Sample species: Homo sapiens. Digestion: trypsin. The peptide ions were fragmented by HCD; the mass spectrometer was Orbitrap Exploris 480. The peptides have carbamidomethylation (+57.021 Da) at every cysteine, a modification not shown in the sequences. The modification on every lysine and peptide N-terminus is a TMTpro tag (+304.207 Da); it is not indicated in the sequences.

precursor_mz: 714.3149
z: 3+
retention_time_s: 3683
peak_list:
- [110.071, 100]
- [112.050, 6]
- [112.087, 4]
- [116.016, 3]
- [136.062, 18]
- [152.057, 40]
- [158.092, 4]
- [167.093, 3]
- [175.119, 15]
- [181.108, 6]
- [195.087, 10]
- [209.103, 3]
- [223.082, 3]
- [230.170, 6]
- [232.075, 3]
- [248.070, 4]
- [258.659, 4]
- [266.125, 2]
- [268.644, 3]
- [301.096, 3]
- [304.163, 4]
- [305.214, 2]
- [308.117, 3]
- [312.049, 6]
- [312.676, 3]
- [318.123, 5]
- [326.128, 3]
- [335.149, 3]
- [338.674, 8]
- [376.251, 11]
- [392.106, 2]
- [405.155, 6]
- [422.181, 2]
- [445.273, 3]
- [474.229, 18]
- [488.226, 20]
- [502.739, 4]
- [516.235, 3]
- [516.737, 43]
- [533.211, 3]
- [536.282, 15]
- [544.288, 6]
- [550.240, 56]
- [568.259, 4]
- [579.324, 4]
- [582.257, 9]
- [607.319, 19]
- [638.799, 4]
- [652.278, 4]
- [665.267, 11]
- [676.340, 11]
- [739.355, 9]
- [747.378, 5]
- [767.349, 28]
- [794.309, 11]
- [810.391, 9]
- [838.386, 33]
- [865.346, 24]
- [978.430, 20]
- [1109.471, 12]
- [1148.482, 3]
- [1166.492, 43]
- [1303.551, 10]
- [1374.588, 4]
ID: ACACAHGMLAEDGASCR
Posterior probability: 99%
Modified residues: only the fixed ones
Chemical formula: C77[13C]7H138N26[15N]2O29S4
Precursor error: -0.7 ppm
Matched intensity: 78%
Cleavages seen: 15 of 16
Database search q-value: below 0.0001
Species: Homo sapiens
Order not fixed by the main ion series: G13-A14
Matched peaks: 110.07: immonium H, 112.09: immonium R-NH3, 158.09: y1-NH3, 167.09: int HG-CO, 175.12: y1, 181.11: int AH-CO, 195.09: int HG, 209.10: int AH, 232.08: int CA, 248.07: int SC, 266.13: int AHG, 305.21: whole tag, 318.12: y2-NH3, 326.13: int HGM, 335.15: y2, 376.25: b1, 392.11: int CAC, 405.16: y3-NH3, 422.18: y3, 488.23: b6^2, 516.74: b7^2, 533.21: y5-NH3, 536.28: b2, 550.24: y5, 579.32: a3, 582.26: b8^2, 607.32: b3, 638.80: b9^2, 652.28: y12^2, 665.27: y6, 739.36: a4, 767.35: b4, 794.31: y7, 810.39: a5, 838.39: b5, 865.35: y8, 978.43: y9, 1109.47: y10, 1148.48: y11-H2O, 1166.49: y11, 1303.55: y12, 1374.59: y13